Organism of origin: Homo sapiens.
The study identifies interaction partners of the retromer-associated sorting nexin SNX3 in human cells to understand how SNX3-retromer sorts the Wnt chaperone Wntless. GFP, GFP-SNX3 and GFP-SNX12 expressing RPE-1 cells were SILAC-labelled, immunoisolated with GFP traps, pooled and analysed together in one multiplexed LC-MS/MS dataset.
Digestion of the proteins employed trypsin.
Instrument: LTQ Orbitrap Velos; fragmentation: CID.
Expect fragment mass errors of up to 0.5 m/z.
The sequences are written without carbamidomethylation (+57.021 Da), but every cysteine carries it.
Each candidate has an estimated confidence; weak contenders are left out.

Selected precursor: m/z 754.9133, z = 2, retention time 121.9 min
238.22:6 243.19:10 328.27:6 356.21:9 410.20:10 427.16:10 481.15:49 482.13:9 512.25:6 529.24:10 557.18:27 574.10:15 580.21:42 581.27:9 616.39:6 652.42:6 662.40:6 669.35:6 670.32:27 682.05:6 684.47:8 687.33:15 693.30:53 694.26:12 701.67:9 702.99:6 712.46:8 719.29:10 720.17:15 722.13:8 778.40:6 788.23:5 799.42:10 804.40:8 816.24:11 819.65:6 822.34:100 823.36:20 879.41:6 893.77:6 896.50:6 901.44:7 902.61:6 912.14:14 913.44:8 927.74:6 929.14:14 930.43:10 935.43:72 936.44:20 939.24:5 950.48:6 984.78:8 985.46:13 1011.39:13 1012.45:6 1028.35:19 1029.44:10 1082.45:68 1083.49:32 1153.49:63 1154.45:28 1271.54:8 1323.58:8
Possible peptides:
1. NAGLAFIELVNEGR(+6.02) (confidence 99%)
Mods: a heavy SILAC label on R14
Calculated monoisotopic mass: 1507.8090 Da
Precursor mass error: +2.0 ppm
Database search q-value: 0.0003
Protein: Lipopolysaccharide-responsive and beige-like anchor protein (LRBA, P50851)
Protein positions: 1869-1882
Annotated peaks: 238.22 is y2, 243.19 is b3, 356.21 is b4, 410.20 is b5-NH3, 427.16 is b5, 481.15 is y4, 482.13 is y4 iso1, 557.18 is b6-NH3, 574.10 is b6, 580.21 is y5, 581.27 is y5 iso1, 662.40 is y12^2, 669.35 is b7-H2O, 670.32 is b7-NH3, 687.33 is b7, 693.30 is y6, 694.26 is y6 iso1, 804.40 is y7-H2O, 816.24 is b8, 822.34 is y7, 823.36 is y7 iso1, 901.44 is a9, 935.43 is y8, 936.44 is y8 iso1, 1011.39 is b10-NH3, 1012.45 is b10-NH3 iso1, 1028.35 is b10, 1029.44 is b10 iso1, 1082.45 is y9, 1083.49 is y9 iso1, 1153.49 is y10, 1154.45 is y10 iso1, 1271.54 is b12, 1323.58 is y12